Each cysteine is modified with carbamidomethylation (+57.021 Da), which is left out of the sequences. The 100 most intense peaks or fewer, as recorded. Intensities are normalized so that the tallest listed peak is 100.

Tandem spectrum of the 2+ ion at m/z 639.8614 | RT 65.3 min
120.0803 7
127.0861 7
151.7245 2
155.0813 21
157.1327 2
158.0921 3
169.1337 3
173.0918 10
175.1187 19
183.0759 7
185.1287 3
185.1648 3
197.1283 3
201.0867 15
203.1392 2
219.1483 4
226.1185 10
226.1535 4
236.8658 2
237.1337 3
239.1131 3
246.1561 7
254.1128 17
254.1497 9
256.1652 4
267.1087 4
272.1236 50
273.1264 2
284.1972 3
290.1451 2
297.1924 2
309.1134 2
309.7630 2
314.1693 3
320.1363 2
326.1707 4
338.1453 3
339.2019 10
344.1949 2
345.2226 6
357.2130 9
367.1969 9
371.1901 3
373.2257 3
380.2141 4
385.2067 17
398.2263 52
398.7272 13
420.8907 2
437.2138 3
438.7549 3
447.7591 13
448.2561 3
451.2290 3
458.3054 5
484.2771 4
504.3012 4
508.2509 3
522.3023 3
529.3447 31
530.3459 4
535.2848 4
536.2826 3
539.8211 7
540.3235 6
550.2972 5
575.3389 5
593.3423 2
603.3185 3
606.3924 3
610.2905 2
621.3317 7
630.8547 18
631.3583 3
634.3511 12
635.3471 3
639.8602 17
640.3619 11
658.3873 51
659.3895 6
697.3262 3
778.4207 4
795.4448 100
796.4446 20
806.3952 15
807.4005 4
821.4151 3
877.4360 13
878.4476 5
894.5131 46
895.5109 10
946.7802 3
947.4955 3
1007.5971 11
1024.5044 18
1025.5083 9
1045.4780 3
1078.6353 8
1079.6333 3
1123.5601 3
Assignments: 157.1327 is AL-CO internal, 158.0921 is y1-NH3+, 173.0918 is a2+, 175.1187 is y1+, 183.0759 is b2-H2O+, 185.1287 is AL internal, 201.0867 is b2+, 237.1337 is VH internal, 239.1131 is HE-CO internal, 246.1561 is y2+, 254.1128 is b3-H2O+, 256.1652 is AAL internal, 267.1087 is HE internal, 272.1236 is b3+, 273.1264 is b3+ iso1, 284.1972 is ALV internal, 314.1693 is EAL internal, 320.1363 is HEA-H2O internal, 338.1453 is HEA internal, 345.2226 is y3+, 357.2130 is a4+, 367.1969 is b4-H2O+, 385.2067 is b4+, 398.2263 is y7++, 398.7272 is y7++ iso1, 437.2138 is VHEA internal, 438.7549 is y8-H2O++, 447.7591 is y8++, 451.2290 is HEAL internal, 458.3054 is y4+, 484.2771 is b5+, 504.3012 is y9++, 529.3447 is y5+, 530.3459 is y5+ iso1, 539.8211 is y10++, 540.3235 is y10++ iso1, 575.3389 is y11++, 593.3423 is a6+, 603.3185 is b6-H2O+, 621.3317 is b6+, 630.8547 is p-H2O++, 631.3583 is p-H2O++ iso1, 639.8602 is p++, 640.3619 is p++ iso1, 658.3873 is y6+, 659.3895 is y6+ iso1, 778.4207 is y7-NH3+, 795.4448 is y7+, 796.4446 is y7+ iso1, 821.4151 is b8+, 894.5131 is y8+, 895.5109 is y8+ iso1, 1007.5971 is y9+, 1078.6353 is y10+, 1079.6333 is y10+ iso1
Suggested sequence: EAALVHEALVAR, probability 0.99
Mods: none; Monoisotopic mass: 1277.7092 Da; Mass error: -0.7 ppm; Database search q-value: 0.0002; Neutral mass: 1277.708 Da; Order not shown by the fragments: none
Likely interfering peptide: GPVFAGDVSSSVR/2 at m/z 639.33, with 155.0813 is b2+, 254.1497 is b3+, 535.2848 is y5+, 634.3511 is y6+, 806.3952 is y8+, 877.4360 is y9+, 1024.5044 is y10+

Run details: The peptides result from digestion with trypsin. Instrument: Q Exactive (fragmentation by HCD).